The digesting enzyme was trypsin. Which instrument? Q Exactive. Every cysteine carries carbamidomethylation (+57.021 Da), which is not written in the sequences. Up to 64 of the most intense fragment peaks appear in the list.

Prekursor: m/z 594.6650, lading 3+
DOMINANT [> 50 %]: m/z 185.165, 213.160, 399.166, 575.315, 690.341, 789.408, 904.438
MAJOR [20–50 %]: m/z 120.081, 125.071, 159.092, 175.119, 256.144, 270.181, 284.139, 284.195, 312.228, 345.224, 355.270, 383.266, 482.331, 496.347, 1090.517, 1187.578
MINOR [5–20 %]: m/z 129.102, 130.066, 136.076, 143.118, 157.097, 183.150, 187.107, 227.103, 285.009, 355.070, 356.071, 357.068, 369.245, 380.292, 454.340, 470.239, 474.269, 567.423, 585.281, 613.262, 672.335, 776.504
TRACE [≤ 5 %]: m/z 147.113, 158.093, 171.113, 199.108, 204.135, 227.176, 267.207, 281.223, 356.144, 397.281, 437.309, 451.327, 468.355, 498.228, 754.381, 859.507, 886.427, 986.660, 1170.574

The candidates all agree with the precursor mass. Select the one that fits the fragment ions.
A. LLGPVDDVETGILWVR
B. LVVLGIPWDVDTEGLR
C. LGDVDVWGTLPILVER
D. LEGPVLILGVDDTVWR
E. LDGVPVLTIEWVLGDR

B. Ion types: b and y; matched: 3 for A, 12 for B, 2 for C, 1 for D and 1 for E.

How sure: 99%
Peaks accounted for:
* 175.119 = y(1) +R
* 345.224 = y(3) +GL
* 474.269 = y(4) +E
* 575.315 = y(5) +T
* 690.341 = y(6) +D
* 789.408 = y(7) +V
* 904.438 = y(8) +D
* 1090.517 = y(9) +W
* 1187.578 = y(10) +P
* 213.160 = b(2) +LV
* 312.228 = b(3) +V
* 482.331 = b(5) +LG
* 158.093 = y(1)-NH3
* 672.335 = y(6)-H2O
* 886.427 = y(8)-H2O
* 585.281 = y(10)-H2O 2+
* 185.165 = a(2)
* 454.340 = a(5)
* 143.118 = internal LG-CO
* 171.113 = internal LG
* 256.144 = internal PW-CO
* 270.181 = internal VLG
* 284.139 = internal PW
* 284.195 = internal LGI
* 383.266 = internal VLGI
* 399.166 = internal PWD
* 613.262 = internal PWDVD
* 159.092 = immonium W